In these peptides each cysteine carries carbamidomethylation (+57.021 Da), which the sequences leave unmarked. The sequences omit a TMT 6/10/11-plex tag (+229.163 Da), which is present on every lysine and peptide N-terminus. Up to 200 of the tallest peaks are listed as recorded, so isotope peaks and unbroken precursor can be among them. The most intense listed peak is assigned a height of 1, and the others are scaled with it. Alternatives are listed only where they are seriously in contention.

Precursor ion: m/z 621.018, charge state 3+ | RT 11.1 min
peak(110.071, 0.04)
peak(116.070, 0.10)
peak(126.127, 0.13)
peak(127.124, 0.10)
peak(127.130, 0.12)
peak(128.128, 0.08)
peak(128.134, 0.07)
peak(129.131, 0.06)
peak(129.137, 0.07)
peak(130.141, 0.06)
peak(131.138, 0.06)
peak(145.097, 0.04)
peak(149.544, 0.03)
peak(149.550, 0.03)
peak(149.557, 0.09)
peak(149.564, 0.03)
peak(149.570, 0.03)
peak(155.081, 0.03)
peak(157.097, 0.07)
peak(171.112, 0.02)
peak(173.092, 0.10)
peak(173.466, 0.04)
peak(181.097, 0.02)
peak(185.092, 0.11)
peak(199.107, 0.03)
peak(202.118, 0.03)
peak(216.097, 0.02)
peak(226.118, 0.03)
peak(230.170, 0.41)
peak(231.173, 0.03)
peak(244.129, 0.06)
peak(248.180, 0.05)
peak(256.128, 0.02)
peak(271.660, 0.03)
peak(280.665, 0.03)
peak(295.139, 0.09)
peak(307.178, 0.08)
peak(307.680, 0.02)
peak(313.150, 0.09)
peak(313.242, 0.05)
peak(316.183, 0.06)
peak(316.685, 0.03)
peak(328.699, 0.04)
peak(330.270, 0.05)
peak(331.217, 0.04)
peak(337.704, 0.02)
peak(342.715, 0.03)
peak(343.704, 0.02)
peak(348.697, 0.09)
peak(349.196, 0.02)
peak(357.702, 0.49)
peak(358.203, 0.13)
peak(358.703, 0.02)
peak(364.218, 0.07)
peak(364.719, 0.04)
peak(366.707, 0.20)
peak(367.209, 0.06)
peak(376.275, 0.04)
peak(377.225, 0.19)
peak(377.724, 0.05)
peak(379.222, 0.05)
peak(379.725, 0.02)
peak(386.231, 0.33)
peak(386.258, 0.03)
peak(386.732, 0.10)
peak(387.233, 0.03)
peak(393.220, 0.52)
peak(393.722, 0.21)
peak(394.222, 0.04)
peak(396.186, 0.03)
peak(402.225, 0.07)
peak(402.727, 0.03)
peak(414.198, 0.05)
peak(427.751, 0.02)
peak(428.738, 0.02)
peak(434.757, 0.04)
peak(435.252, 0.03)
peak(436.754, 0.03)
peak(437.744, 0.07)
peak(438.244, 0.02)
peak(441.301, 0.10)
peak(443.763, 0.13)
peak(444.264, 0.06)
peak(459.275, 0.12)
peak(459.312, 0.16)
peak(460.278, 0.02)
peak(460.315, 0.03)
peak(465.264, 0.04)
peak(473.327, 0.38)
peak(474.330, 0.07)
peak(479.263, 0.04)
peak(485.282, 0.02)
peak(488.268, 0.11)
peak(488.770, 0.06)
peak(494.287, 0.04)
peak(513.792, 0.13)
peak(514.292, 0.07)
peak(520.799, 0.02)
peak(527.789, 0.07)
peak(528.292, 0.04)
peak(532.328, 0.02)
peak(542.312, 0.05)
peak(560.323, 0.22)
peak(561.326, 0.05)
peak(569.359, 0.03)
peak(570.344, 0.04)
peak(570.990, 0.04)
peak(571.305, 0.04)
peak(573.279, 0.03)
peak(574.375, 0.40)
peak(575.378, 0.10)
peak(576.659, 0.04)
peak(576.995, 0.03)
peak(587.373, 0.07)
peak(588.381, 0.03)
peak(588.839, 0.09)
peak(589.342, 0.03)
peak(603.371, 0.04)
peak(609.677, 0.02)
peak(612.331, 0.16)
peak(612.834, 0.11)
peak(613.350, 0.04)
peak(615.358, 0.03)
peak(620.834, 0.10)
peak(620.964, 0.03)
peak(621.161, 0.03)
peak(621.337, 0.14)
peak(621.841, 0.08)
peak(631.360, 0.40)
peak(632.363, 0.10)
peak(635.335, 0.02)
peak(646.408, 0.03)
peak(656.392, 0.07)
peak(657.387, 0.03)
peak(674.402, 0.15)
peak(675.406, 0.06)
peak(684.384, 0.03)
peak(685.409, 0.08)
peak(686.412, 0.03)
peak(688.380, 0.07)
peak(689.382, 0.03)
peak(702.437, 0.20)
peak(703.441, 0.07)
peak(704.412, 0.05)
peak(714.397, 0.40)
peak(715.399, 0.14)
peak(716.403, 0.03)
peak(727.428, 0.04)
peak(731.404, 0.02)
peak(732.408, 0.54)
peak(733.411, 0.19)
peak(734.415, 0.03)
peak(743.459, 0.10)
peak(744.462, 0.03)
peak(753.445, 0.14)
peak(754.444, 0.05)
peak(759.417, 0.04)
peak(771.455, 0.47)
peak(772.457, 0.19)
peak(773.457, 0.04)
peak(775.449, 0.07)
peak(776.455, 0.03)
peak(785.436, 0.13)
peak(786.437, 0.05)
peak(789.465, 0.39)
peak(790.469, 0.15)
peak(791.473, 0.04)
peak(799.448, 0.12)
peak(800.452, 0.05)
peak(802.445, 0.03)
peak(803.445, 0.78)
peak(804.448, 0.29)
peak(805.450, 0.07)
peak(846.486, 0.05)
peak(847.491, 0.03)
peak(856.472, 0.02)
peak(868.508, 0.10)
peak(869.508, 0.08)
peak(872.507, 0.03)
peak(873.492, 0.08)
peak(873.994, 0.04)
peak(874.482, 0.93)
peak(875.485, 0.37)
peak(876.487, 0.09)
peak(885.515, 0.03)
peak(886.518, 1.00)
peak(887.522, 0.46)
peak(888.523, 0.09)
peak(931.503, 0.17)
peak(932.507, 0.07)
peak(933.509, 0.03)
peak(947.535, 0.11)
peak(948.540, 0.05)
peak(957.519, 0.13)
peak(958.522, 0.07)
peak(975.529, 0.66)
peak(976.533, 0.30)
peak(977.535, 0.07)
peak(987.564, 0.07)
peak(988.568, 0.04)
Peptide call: TQTATAATPSQTKP - 0.99
Mods: only the fixed ones | Chemical formula: C74[13C]8H139N19[15N]2O27 | Calculated monoisotopic mass: 1860.0358 Da | Share of listed intensity explained: 70% | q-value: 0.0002 | Source protein: ATP-dependent Clp protease proteolytic subunit (CTHT_0068390, G0SH21) | Residues: 146-159 | Order not fixed by the main ion series: none
Ion assignments: 886.518 [y6], 874.482 [b7], 803.445 [b6], 975.529 [b8], 732.408 [b5], 771.455 [y5-H2O], 887.522 [y6 13C], 230.170 [whole tag], 631.360 [b4], 714.397 [b5-H2O], 574.375 [y3], 789.465 [y5], 473.327 [y2], 875.485 [b7 13C], 386.231 [y5-H2O²⁺], 976.533 [b8 13C], 804.448 [b6 13C], 560.323 [b3], 702.437 [y4], 733.411 [b5 13C], 772.457 [y5-H2O 13C], 459.312 [int(TK)], 674.402 [int(SQTK)], 790.469 [y5 13C], 715.399 [b5-H2O 13C], 785.436 [b6-H2O], 443.763 [y6²⁺], 957.519 [b8-H2O], 126.127 [reporter], 127.130 [reporter], 459.275 [b2], 185.092 [int(PS)], 947.535 [a8], 868.508 [y6-H2O], 127.124 [reporter], 575.378 [y3 13C], 632.363 [b4 13C], 386.732 [y5-H2O²⁺ 13C], 173.092 [int(TA)], 116.070 [y1], 441.301 [int(TK-H2O)], 295.139 [int(PSQ-H2O)], 313.150 [int(PSQ)], 888.523 [y6 13C2], 876.487 [b7 13C2], 128.128 [reporter], 873.492 [b13²⁺], 685.409 [y4-NH3], 869.508 [y6-H2O 13C], 987.564 [y7], 703.441 [y4 13C], 157.097 [int(PS-CO)], 805.450 [b6 13C2], 128.134 [reporter], 129.137 [reporter], 474.330 [y2 13C], 977.535 [b8 13C2], 775.449 [a6], 587.373 [int(QTK)], 958.522 [b8-H2O 13C], 131.138 [reporter], 244.129 [int(ATA)], 129.131 [reporter], 444.264 [y6²⁺ 13C], 675.406 [int(SQTK) 13C], 130.141 [reporter], 414.198 [int(TPSQ)], 786.437 [b6-H2O 13C], 561.326 [b3 13C], 704.412 [a5], 846.486 [a7], 542.312 [b3-H2O], 948.540 [a8 13C], 988.568 [y7 13C], 331.217 [b1], 494.287 [y7²⁺], 613.350 [b4-H2O], 434.757 [y6-H2O²⁺], 791.473 [y5 13C2], 145.097 [int(TA-CO)], 873.994 [b13²⁺ 13C], 773.457 [y5-H2O 13C2], 199.107 [int(TP)], 155.081 [int(TA-H2O)], 435.252 [y6-NH3²⁺], 342.715 [y4-H2O²⁺], 569.359 [int(QTK-H2O)], 734.415 [b5 13C2], 847.491 [a7 13C], 716.403 [b5-H2O 13C2], 776.455 [a6 13C], 231.173 [whole tag 13C], 387.233 [y5-H2O²⁺ 13C2], 460.315 [int(TK) 13C], 686.412 [y4-NH3 13C], 588.381 [int(QTK) 13C], 226.118 [int(ATA-H2O)], 856.472 [b7-H2O], 485.282 [y7-H2O²⁺], 460.278 [b2 13C], 216.097 [int(SQ)], 532.328 [a3], 520.799 [y8-H2O²⁺], 181.097 [int(TP-H2O)], 171.112 [int(TP-CO)]

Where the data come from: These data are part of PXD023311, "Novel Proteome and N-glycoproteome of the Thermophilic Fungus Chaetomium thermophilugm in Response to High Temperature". Sample: Thermochaetoides thermophila. Sample conditions: strain: CGMCC 3.17990; material: mycelium; medium: CCM medium; time: 3 days growth; temperature: 30, 50 and 55 °C mixed in one TMT set; fraction: 9. Cleavage enzyme: trypsin. Fragmentation: HCD; instrument: Q Exactive Plus.